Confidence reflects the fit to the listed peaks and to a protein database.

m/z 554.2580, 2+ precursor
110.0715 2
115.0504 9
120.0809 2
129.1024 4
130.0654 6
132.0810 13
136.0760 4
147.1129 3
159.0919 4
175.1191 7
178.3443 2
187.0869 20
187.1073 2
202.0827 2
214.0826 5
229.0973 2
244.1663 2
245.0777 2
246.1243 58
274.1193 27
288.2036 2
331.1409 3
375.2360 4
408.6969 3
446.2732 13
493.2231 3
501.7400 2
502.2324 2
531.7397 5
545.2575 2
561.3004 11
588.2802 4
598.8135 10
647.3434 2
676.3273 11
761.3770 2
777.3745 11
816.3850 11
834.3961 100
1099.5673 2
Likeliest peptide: SWGTDDASLR, 0.99
Modifications: none | Elemental formula: C46H70N14O18 | Calculated mass: 1106.4993 Da | Share of listed intensity explained: 72% | Cleavage: one end was not made by the enzyme | Stretches of unproven order: S1-W2
Peak identities: 159.0919 = imm(W); 175.1191 = y1; 246.1243 = a2; 274.1193 = b2; 288.2036 = y2; 331.1409 = b3; 375.2360 = y3; 408.6969 = y8-H2O²⁺; 446.2732 = y4; 501.7400 = y9-H2O²⁺; 502.2324 = y9-NH3²⁺; 545.2575 = precursor-H2O²⁺; 561.3004 = y5; 676.3273 = y6; 777.3745 = y7; 816.3850 = y8-H2O; 834.3961 = y8

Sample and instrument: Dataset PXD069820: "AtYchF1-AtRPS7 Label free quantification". The sample derives from Arabidopsis thaliana. Protease used: trypsin. Run on Orbitrap Fusion Lumos, fragmented with HCD.